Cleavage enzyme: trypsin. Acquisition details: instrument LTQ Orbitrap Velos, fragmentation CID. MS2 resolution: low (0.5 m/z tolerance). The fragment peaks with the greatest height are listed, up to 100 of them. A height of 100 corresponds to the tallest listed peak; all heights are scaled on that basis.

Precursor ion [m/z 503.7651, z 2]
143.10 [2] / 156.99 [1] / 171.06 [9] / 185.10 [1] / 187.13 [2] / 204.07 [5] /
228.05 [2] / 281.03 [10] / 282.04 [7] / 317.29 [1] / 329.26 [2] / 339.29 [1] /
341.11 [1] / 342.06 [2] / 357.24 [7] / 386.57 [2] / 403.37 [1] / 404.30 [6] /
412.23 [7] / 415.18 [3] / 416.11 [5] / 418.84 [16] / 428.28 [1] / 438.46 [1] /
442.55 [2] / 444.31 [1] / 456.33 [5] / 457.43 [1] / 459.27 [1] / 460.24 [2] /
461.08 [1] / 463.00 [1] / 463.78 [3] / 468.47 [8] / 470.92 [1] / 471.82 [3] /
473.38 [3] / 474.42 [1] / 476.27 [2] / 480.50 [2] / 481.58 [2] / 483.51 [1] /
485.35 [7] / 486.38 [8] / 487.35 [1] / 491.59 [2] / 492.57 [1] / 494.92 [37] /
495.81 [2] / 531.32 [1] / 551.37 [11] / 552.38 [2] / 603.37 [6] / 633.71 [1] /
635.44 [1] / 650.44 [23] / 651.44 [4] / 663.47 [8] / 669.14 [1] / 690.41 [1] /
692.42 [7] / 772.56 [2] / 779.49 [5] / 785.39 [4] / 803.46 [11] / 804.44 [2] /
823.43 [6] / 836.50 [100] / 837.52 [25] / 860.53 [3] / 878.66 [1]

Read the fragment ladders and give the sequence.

The 2+ precursor at m/z 503.7651 corresponds to a neutral mass of 1005.516 Da.

y series from the C-terminal end, starting value H2O + H+ (19.018):
y2 204.07: +185.05 = a gap that fits A + N, or G + K/Q (order open)
y4 404.30: +200.23 = a gap that fits A + E, or C + P, or L/I + S, or T + V (order open)
y5 551.37: +147.07 = perhaps F, or M(+15.99)
y6 650.44: +99.07 = V
y7 779.49: +129.05 = E
y8 836.50: +57.01 = G
MH+ minus the last y ion: 170.02 = a gap that fits A + V, or G + L/I (order open)

b ladder as read from the N-terminus, with a proton (1.007) as the base:
b2 171.06: +170.05 = a gap that fits A + V, or G + L/I (order open)
b? 357.24: +186.18 = a gap that fits W, or A + D, or E + G, or S + V (order open)
b? 456.33: +99.09 = V
b? 603.37: +147.04 = perhaps F, or M(+15.99)
b? 803.46: +200.09 = a gap that fits A + E, or C + P, or L/I + S, or T + V (order open)
b? 860.53: +57.07 = G
Last b ion to whole peptide (MH+, less water): 127.98 = K/Q

The steps fix (170.05 Da)GEV(147.04 Da)(200.09 Da)G(K/Q), where a mass stands for residues that they leave open.

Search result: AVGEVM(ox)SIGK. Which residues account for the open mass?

170.05 = AV (calculated 170.106)
147.04 = M(ox) (calculated 147.035)
200.09 = SI (calculated 200.116)
Total: 1005.516 Da calculated, 1005.516 Da from the precursor.

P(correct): 99%
Labelled peaks: b2 (171.06); y2 (204.07); b4 (357.24); y4 (404.30); y8(2+) (418.84); b5 (456.33); b5+i (457.43); y9(2+) (468.47); parent-H2O(2+) (494.92); y5 (551.37); y5+i (552.38); b6 (603.37); y6 (650.44); y6+i (651.44); y7 (779.49); b8-H2O (785.39); b8 (803.46); b8+i (804.44); y8 (836.50); y8+i (837.52); b9 (860.53)